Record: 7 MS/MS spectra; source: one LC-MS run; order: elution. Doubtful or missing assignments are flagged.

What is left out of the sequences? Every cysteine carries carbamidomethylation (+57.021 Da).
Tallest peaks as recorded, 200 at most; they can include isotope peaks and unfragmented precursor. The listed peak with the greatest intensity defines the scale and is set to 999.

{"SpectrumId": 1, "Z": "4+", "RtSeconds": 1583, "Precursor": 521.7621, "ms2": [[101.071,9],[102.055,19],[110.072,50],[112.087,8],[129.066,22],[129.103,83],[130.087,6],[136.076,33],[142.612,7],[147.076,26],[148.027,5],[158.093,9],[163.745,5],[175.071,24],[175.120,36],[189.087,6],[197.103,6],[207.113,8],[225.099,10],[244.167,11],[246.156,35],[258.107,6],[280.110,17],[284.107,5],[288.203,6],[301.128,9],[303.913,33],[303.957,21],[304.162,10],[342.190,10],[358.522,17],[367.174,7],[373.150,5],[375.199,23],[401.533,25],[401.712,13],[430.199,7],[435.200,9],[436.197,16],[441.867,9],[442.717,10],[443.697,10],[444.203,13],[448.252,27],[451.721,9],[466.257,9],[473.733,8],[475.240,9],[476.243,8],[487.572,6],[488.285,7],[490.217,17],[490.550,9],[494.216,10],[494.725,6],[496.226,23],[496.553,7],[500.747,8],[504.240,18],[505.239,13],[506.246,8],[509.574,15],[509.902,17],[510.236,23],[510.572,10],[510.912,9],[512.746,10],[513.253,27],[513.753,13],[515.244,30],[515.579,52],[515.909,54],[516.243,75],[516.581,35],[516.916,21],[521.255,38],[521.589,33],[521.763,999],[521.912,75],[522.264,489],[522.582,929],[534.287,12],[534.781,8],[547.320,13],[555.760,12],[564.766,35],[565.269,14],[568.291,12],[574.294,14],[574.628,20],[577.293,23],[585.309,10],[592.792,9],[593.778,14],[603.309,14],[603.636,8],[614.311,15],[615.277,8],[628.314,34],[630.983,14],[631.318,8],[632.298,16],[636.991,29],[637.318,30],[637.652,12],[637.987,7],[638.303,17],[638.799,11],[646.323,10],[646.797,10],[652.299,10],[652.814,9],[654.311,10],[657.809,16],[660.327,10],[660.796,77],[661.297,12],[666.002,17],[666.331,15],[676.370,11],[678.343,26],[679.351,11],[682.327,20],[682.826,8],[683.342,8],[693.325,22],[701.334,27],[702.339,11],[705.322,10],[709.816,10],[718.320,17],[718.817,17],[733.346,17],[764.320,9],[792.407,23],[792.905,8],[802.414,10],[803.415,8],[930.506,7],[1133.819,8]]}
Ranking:
1. SSTSHSQSLTHKDQAIAER with an M+1 precursor, probability 99%
Elemental formula: C84H139N29O33
Protein match: Abscission/NoCut checkpoint regulator (Zfyve19, Q9DAZ9)
Residues: 87-105
Observed mass: 2083.019 Da (M+1 peak)
Matched peaks: {"101.071": "immonium Q", "102.055": "immonium E", "110.072": "immonium H", "112.087": "immonium R-NH3", "147.076": "a2", "158.093": "y1-NH3", "175.071": "b2", "175.120": "y1", "258.107": "b3-H2O", "304.162": "y2", "375.199": "y3", "401.712": "y7^2", "488.285": "y4", "534.287": "y9^2", "574.294": "y15^3", "574.628": "y15^3 iso1", "603.309": "y16^3", "636.991": "y17^3", "666.002": "y18^3", "666.331": "y18^3 iso1", "792.407": "y14^2", "792.905": "y14^2 iso1", "802.414": "y7", "803.415": "y7 iso1", "930.506": "y8"}

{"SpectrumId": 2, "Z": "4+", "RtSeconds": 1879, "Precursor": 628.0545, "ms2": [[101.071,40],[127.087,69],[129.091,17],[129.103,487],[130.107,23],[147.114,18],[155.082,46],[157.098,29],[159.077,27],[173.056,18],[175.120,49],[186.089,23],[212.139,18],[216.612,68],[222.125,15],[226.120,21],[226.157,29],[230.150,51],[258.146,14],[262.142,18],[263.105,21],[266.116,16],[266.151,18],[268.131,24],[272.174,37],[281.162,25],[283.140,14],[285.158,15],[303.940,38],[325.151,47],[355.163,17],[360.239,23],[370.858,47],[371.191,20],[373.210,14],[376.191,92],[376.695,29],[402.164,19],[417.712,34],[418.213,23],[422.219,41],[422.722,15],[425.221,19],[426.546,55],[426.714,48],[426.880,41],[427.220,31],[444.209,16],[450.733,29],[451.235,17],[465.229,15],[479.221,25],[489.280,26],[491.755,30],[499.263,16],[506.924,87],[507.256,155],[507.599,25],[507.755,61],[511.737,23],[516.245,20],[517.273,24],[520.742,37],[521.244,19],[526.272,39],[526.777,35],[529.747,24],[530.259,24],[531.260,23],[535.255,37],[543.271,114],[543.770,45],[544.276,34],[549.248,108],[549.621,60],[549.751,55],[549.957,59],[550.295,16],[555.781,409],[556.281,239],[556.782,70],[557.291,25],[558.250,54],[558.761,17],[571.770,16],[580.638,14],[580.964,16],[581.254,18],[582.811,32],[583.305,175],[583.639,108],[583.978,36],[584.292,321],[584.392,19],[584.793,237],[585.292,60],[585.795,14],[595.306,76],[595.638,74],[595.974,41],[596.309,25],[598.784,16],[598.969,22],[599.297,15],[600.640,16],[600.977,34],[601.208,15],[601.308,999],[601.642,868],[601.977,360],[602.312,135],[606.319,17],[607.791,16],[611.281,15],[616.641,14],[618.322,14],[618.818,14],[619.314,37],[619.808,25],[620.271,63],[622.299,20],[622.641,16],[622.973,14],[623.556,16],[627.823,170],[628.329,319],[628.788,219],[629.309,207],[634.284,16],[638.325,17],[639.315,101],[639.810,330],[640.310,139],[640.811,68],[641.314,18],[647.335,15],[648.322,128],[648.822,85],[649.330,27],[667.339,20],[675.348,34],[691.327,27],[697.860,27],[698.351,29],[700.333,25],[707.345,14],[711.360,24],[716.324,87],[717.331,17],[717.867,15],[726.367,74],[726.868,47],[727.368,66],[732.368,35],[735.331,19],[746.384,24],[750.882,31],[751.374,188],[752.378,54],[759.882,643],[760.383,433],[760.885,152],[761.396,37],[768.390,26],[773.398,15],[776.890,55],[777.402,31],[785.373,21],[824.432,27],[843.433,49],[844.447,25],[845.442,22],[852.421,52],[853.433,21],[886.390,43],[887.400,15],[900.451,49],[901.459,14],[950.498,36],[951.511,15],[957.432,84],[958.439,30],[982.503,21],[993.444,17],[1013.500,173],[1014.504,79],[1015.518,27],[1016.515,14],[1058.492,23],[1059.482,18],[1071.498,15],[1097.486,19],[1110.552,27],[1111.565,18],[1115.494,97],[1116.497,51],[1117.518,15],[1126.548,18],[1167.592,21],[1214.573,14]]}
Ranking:
1. GDTGAKGEP(+15.99)GATGVQGPP(+15.99)GPAGEEGKR, probability 70%
Observed mass: 2508.189 Da
Matched peaks: {"101.071": "immonium Q", "173.056": "b2", "175.120": "y1", "226.120": "internal GPA", "258.146": "internal TGV", "268.131": "internal GPP(+15.99)", "283.140": "internal QGP", "285.158": "internal GVQ", "325.151": "internal GPP(+15.99)G", "355.163": "internal PAGE", "360.239": "y3", "370.858": "y11^3", "371.191": "y11^3 iso1", "402.164": "b5", "422.219": "y8^2", "422.722": "y8^2 iso1", "444.209": "internal EEGK", "450.733": "y9^2", "451.235": "y9^2 iso1", "479.221": "b11^2", "489.280": "y4", "507.256": "y10^2", "507.755": "y10^2 iso1", "520.742": "b12-H2O^2", "521.244": "b12-H2O^2 iso1", "529.747": "b12^2", "530.259": "b6", "549.248": "b13-H2O^2", "549.751": "b13-H2O^2 iso1", "555.781": "y11^2", "556.281": "y11^2 iso1", "556.782": "y11^2 iso2", "558.250": "b13^2", "584.292": "y12^2", "584.793": "y12^2 iso1", "585.292": "y12^2 iso2", "585.795": "y12^2 iso3", "598.784": "b14-H2O^2", "607.791": "b14^2", "618.322": "y5", "623.556": "precursor-H2O^4", "639.315": "y13-H2O^2", "639.810": "y13-NH3^2", "640.310": "y13-NH3^2 iso1", "640.811": "y13-NH3^2 iso2", "641.314": "y13-NH3^2 iso3", "648.322": "y13^2", "648.822": "y13^2 iso1", "649.330": "y13^2 iso2", "675.348": "y6", "691.327": "b16-H2O^2", "697.860": "y14^2", "700.333": "b16^2", "716.324": "b8", "717.331": "b8 iso1", "717.867": "y15-NH3^2", "726.367": "y15^2", "726.868": "y15^2 iso1", "727.368": "y15^2 iso2", "746.384": "y7", "768.390": "y16-NH3^2", "776.890": "y16^2", "843.433": "y8", "886.390": "b10", "887.400": "b10 iso1", "900.451": "y9", "901.459": "y9 iso1", "957.432": "b11", "958.439": "b11 iso1", "1013.500": "y10", "1014.504": "y10 iso1", "1058.492": "b12", "1097.486": "b13-H2O", "1110.552": "y11", "1111.565": "y11 iso1", "1115.494": "b13", "1116.497": "b13 iso1", "1167.592": "y12", "1214.573": "b14"}

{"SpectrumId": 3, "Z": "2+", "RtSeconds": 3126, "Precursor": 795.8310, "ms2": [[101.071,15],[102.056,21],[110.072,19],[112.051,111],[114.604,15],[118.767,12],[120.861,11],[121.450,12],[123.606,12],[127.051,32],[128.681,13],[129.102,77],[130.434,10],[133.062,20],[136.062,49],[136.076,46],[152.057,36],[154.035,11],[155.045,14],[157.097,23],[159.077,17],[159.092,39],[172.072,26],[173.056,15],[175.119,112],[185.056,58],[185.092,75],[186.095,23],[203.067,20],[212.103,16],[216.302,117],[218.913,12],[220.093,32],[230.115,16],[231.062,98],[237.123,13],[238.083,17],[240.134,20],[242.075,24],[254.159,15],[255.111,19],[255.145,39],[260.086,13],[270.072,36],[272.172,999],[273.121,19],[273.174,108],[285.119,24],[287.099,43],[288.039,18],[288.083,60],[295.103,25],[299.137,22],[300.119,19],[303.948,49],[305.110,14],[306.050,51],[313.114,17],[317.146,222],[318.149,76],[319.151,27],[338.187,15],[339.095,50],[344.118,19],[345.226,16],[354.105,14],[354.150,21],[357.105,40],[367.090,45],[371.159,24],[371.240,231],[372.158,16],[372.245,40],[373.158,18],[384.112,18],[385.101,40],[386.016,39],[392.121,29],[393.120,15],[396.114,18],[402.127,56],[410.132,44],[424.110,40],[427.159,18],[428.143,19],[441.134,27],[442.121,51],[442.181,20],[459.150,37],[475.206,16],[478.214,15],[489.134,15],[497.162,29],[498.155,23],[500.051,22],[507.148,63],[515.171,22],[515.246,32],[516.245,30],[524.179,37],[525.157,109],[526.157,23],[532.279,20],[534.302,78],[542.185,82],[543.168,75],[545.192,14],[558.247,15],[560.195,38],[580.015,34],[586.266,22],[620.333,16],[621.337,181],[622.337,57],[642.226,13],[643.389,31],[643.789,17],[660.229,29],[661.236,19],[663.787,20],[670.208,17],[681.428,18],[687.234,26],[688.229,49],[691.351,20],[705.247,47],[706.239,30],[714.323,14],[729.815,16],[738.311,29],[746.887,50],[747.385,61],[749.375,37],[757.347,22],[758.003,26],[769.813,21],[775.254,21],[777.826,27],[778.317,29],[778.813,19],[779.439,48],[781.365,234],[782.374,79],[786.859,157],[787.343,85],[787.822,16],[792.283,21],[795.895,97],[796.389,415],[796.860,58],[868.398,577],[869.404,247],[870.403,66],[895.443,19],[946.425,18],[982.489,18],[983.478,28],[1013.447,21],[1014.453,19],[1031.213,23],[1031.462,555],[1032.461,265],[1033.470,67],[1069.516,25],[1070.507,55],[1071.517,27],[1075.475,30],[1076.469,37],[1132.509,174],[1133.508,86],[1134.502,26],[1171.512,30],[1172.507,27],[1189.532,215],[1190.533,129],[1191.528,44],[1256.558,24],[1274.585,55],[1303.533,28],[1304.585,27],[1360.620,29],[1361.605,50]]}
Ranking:
1. DN(+0.98)GNGTYSCSYVPR, probability 99%
Elemental formula: C65H95N19O26S
Mass error: +3.7 ppm
Protein match: Filamin-A (Flna, Q8BTM8)
Residues: 725-738
Observed mass: 1589.647 Da
Matched peaks: {"136.076": "immonium Y", "159.077": "internal GT", "172.072": "internal GN", "173.056": "internal N(+0.98)G", "175.119": "y1", "203.067": "a2", "231.062": "b2", "254.159": "y2-H2O", "255.111": "internal NGT-H2O", "255.145": "y2-NH3", "260.086": "a3", "270.072": "b3-H2O", "272.172": "y2", "273.121": "internal NGT", "273.174": "y2 iso1", "287.099": "internal N(+0.98)GN", "288.083": "b3", "344.118": "internal N(+0.98)GNG", "371.240": "y3", "372.245": "y3 iso1", "384.112": "b4-H2O", "385.101": "b4-NH3", "402.127": "b4", "441.134": "b5-H2O", "442.121": "b5-NH3", "459.150": "b5", "534.302": "y4", "542.185": "b6-H2O", "543.168": "b6-NH3", "558.247": "y9-NH3^2", "560.195": "b6", "586.266": "y10-H2O^2", "621.337": "y5", "622.337": "y5 iso1", "705.247": "b7-H2O", "706.239": "b7-NH3", "738.311": "y13^2", "781.365": "y6", "782.374": "y6 iso1", "792.283": "b8-H2O", "868.398": "y7", "869.404": "y7 iso1", "870.403": "y7 iso2", "1013.447": "y8-H2O", "1014.453": "y8-H2O iso1", "1031.462": "y8", "1032.461": "y8 iso1", "1033.470": "y8 iso2", "1132.509": "y9", "1133.508": "y9 iso1", "1134.502": "y9 iso2", "1171.512": "y10-H2O", "1172.507": "y10-H2O iso1", "1189.532": "y10", "1190.533": "y10 iso1", "1191.528": "y10 iso2"}

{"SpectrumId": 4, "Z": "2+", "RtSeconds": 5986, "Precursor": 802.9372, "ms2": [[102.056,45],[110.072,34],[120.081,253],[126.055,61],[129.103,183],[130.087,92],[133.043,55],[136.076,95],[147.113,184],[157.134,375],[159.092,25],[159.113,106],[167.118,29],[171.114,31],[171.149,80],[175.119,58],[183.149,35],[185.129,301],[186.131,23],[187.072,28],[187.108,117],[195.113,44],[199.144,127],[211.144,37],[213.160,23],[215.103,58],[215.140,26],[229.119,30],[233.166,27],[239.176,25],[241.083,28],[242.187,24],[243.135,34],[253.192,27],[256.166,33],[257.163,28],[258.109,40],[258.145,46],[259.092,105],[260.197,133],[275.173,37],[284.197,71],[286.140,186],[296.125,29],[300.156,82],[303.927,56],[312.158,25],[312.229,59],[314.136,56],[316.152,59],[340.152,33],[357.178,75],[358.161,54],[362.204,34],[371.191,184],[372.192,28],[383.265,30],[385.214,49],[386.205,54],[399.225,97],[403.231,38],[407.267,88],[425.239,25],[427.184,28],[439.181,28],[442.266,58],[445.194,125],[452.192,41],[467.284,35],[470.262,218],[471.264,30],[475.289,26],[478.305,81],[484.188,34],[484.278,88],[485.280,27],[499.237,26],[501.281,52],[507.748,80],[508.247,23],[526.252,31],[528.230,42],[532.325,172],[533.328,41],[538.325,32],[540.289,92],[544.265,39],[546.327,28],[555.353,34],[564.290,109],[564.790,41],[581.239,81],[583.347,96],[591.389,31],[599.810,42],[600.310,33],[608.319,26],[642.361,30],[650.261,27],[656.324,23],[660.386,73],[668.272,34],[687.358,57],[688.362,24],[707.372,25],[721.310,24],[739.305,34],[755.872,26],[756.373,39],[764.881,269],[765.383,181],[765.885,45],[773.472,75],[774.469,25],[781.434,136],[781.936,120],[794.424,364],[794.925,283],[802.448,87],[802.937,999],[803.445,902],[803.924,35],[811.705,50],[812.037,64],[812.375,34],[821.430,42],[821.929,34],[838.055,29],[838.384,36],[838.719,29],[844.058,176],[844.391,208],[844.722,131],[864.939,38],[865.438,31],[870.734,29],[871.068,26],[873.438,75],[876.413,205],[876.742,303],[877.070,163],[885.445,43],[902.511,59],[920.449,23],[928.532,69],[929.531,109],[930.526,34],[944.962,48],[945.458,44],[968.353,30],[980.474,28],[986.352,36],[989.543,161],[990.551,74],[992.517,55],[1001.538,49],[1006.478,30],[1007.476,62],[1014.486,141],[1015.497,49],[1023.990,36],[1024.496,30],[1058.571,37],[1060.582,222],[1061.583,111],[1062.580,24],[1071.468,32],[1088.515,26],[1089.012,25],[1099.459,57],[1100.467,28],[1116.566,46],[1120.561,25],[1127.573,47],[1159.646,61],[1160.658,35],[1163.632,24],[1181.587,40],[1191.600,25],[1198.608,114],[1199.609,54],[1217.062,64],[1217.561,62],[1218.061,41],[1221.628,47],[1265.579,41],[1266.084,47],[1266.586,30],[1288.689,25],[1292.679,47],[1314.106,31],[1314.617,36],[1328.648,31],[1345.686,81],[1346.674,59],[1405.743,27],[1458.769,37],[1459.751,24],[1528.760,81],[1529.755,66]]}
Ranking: unknown
Observed mass: 1603.860 Da

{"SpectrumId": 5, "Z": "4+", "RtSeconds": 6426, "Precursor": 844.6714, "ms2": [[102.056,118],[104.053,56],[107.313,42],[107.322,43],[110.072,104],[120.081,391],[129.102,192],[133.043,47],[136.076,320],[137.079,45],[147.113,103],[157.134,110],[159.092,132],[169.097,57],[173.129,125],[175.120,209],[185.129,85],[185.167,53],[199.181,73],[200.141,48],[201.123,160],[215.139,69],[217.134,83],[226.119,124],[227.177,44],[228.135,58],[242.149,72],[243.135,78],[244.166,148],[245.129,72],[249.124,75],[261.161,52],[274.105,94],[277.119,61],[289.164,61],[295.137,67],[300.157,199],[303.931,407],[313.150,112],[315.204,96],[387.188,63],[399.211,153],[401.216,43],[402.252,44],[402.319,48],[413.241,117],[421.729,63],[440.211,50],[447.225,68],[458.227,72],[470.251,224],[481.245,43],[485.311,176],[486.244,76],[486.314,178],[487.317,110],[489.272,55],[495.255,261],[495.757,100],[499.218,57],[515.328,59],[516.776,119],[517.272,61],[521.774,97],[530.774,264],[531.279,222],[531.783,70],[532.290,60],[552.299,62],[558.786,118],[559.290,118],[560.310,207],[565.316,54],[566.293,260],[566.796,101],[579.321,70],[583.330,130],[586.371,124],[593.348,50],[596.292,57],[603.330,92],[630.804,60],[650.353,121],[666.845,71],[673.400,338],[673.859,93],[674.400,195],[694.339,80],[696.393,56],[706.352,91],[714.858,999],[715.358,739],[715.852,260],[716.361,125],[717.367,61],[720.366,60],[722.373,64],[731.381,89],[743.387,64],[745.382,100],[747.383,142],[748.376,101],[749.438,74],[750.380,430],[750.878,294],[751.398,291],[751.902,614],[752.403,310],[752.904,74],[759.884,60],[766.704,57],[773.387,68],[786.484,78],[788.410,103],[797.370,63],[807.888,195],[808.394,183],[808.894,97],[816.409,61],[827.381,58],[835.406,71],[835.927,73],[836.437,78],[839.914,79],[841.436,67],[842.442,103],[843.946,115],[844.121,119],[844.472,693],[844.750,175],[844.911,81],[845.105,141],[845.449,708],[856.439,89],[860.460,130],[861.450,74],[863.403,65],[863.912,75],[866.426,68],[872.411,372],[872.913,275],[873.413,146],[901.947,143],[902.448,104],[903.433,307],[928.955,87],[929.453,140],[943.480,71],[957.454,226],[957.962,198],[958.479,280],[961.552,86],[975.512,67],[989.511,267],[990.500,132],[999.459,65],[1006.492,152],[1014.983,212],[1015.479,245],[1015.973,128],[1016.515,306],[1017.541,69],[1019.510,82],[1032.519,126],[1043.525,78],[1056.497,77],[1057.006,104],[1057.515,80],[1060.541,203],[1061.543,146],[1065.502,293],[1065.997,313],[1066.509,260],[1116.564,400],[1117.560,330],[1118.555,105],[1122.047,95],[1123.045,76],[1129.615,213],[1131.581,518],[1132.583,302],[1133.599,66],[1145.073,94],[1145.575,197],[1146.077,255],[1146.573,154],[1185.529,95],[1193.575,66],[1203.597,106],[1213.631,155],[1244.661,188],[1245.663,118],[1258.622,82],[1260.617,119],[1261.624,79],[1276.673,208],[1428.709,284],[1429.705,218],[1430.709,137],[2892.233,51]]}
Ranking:
1. FREVAGSLEAALTDGLEDAPAGSPYCLLASHR with an M+2 precursor, probability 99%
Elemental formula: C146H229N41O49S
Protein match: Conserved oligomeric Golgi complex subunit 2 (Cog2, Q921L5)
Residues: 390-421
Observed mass: 3374.656 Da (M+2 peak)
Matched peaks: {"102.056": "immonium E", "110.072": "immonium H", "120.081": "immonium F", "133.043": "immonium C(cam)", "136.076": "immonium Y", "137.079": "immonium Y iso1", "157.134": "internal AL-CO", "169.097": "internal AP", "173.129": "internal SL-CO", "175.120": "y1", "185.129": "internal AL", "199.181": "internal LL-CO", "201.123": "internal SL", "215.139": "internal LT", "226.119": "internal PAG", "227.177": "internal LL", "228.135": "internal VAG", "243.135": "internal LE", "274.105": "internal TDG", "300.157": "internal EVA", "313.150": "internal PAGS", "387.188": "internal GSLE", "399.211": "y3", "421.729": "b8-H2O^2", "470.251": "y4", "486.244": "b9-H2O^2", "495.255": "b9^2", "495.757": "b9^2 iso1", "521.774": "b10-H2O^2", "530.774": "b10^2", "531.279": "b10^2 iso1", "531.783": "b10^2 iso2", "558.786": "y9^2", "559.290": "y9^2 iso1", "565.316": "y5-H2O", "566.293": "b11^2", "566.796": "b11^2 iso1", "583.330": "y5", "603.330": "b5", "630.804": "y11^2", "706.352": "y13-NH3^2", "714.858": "y13^2", "715.358": "y13^2 iso1", "722.373": "b14-NH3^2", "747.383": "b7", "748.376": "y21^3", "750.380": "y14^2", "750.878": "y14^2 iso1", "807.888": "y15^2", "808.394": "y15^2 iso1", "808.894": "y15^2 iso2", "839.914": "precursor-NH3^4", "842.442": "b8-H2O", "856.439": "y7", "860.460": "b8", "863.403": "y16-H2O^2", "863.912": "y16-H2O^2 iso1", "872.411": "y16^2", "872.913": "y16^2 iso1", "873.413": "y16^2 iso2", "928.955": "y17^2", "929.453": "b18-NH3^2", "957.454": "y18^2", "957.962": "y18^2 iso1", "989.511": "b9", "1014.983": "y19^2", "1015.479": "y19^2 iso1", "1015.973": "y19^2 iso2", "1019.510": "y8", "1043.525": "b10-NH3", "1056.497": "y20-H2O^2", "1057.006": "y20-H2O^2 iso1", "1057.515": "y20-H2O^2 iso2", "1060.541": "b10", "1061.543": "b10 iso1", "1065.502": "y20^2", "1065.997": "y20^2 iso1", "1116.564": "y9", "1117.560": "y9 iso1", "1118.555": "y9 iso2", "1122.047": "y21^2", "1131.581": "b11", "1132.583": "b11 iso1", "1203.597": "y10", "1244.661": "b12", "1245.663": "b12 iso1", "1260.617": "y11", "1261.624": "y11 iso1", "1428.709": "y13", "1429.705": "y13 iso1", "1430.709": "y13 iso2"}

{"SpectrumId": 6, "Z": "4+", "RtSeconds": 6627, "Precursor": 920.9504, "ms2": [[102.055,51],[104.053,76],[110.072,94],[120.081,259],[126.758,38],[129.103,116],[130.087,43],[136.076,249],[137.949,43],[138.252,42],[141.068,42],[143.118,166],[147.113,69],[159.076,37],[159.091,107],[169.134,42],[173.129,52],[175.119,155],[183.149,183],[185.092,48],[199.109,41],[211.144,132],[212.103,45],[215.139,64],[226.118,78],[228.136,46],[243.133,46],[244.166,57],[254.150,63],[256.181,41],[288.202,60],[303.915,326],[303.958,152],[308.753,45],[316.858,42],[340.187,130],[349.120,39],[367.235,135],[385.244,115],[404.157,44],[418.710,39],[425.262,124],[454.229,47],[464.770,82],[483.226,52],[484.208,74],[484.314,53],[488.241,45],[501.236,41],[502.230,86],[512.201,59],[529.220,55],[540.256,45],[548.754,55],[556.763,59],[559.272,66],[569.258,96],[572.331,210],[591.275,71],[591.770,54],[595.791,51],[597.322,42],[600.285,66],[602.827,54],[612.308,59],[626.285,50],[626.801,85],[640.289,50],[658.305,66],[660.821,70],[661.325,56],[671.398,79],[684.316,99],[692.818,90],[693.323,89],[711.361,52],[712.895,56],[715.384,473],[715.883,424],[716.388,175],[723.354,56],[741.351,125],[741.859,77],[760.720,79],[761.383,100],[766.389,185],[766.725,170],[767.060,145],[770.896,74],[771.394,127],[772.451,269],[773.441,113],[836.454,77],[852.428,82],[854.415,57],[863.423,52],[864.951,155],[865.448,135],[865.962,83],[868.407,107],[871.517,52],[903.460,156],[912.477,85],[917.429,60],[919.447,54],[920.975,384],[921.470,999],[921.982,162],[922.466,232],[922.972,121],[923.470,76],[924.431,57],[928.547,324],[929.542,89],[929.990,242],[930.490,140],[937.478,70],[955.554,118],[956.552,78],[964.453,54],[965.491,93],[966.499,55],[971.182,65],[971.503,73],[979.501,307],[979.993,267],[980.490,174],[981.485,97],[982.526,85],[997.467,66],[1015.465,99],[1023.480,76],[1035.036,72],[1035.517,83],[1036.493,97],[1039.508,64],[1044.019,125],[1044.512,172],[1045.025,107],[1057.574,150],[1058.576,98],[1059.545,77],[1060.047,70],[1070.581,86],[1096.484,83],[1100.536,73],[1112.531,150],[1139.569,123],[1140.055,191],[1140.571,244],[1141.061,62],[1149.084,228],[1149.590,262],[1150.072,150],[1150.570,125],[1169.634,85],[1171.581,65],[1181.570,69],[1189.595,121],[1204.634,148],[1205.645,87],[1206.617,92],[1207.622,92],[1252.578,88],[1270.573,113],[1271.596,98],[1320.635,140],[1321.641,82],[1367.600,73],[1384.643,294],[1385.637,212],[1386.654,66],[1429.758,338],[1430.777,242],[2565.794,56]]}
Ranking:
1. GMNALHVLEM(+15.99)SANPLENN(+0.98)GIEPGAFEGVTVFHIR, probability 85%
2. GMNALHVLEM(+15.99)SANPLEN(+0.98)NGIEPGAFEGVTVFHIR, probability 10%
The site of the modification is ambiguous.
Elemental formula: C161H250N44O51S2
Mass error: -1.0 ppm
Protein match: Asporin (Aspn, Q99MQ4)
Residues: 186-219
Observed mass: 3679.772 Da
Matched peaks for the leading candidate: {"102.055": "immonium E", "104.053": "immonium M", "110.072": "immonium H", "120.081": "immonium F", "141.068": "internal SA-H2O", "159.076": "internal SA", "175.119": "y1", "183.149": "internal PL-CO", "211.144": "internal PL", "212.103": "internal NP", "215.139": "internal LE-CO", "226.118": "internal PGA", "243.133": "internal LE", "288.202": "y2", "340.187": "internal PLE", "425.262": "y3", "454.229": "internal NPLE", "464.770": "y8^2", "502.230": "internal PGAFE", "556.763": "b10^2", "569.258": "internal PLENN(+0.98)", "572.331": "y4", "591.275": "b11-H2O^2", "600.285": "b11^2", "602.827": "y10^2", "626.801": "b12-H2O^2", "671.398": "y5", "684.316": "b13-NH3^2", "692.818": "b13^2", "693.323": "b13^2 iso1", "715.384": "y13^2", "715.883": "y13^2 iso1", "716.388": "y13^2 iso2", "723.354": "b7", "741.351": "b14^2", "741.859": "b14^2 iso1", "766.389": "y21^3", "766.725": "y21^3 iso1", "767.060": "y21^3 iso2", "770.896": "y14-H2O^2", "771.394": "y14-NH3^2", "772.451": "y6", "836.454": "b8", "864.951": "y16^2", "865.448": "y16^2 iso1", "871.517": "y7", "928.547": "y8", "929.542": "y8 iso1", "965.491": "b9", "966.499": "b9 iso1", "979.501": "y18^2", "1035.517": "y19-NH3^2", "1044.019": "y19^2", "1044.512": "y19^2 iso1", "1057.574": "y9", "1058.576": "y9 iso1", "1100.536": "y20^2", "1112.531": "b10", "1140.055": "y21-H2O^2", "1140.571": "y21-NH3^2", "1149.084": "y21^2", "1149.590": "y21^2 iso1", "1204.634": "y10", "1205.645": "y10 iso1", "1252.578": "b12-H2O", "1270.573": "b12", "1320.635": "b13-CH4SO", "1321.641": "b13-CH4SO iso1", "1367.600": "b13-NH3", "1384.643": "b13", "1385.637": "b13 iso1", "1429.758": "y13"}

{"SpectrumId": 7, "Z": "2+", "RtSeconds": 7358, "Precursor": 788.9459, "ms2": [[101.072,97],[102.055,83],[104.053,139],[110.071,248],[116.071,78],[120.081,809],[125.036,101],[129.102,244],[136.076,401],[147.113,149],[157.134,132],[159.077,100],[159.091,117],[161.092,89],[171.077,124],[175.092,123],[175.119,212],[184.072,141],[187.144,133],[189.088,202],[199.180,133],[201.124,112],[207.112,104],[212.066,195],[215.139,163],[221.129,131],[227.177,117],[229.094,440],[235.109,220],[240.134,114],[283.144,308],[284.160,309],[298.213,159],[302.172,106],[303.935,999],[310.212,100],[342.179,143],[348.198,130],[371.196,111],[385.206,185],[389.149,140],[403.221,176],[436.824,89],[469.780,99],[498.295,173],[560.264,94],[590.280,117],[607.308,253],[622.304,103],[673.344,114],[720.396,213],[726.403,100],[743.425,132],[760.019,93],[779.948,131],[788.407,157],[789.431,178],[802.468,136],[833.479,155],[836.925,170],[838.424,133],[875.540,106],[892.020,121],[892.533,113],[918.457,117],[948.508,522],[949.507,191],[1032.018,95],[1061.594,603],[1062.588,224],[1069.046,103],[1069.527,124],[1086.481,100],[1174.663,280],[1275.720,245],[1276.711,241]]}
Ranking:
1. TSLTLLDLIW(+31.99)LEK, probability 85%
Elemental formula: C73H121N15O23
Mass error: +0.8 ppm
Observed mass: 1575.877 Da
Matched peaks: {"102.055": "immonium E", "129.102": "y1-H2O", "147.113": "y1", "159.091": "immonium W", "161.092": "a2", "171.077": "b2-H2O", "189.088": "b2", "284.160": "b3-H2O", "302.172": "b3", "385.206": "b4-H2O", "403.221": "b4", "498.295": "b5-H2O", "590.280": "y4-NH3", "607.308": "y4", "720.396": "y5", "726.403": "b7-H2O", "779.948": "precursor-H2O^2", "833.479": "y6", "948.508": "y7", "949.507": "y7 iso1", "1061.594": "y8", "1062.588": "y8 iso1", "1174.663": "y9", "1275.720": "y10"}

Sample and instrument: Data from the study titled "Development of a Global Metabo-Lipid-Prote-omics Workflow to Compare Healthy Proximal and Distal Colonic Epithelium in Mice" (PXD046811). Biological source: Mus musculus. Sample details: genotype: wild type; health: healthy. Cleavage enzyme: trypsin. How were the spectra acquired? On Q Exactive HF-X, using HCD.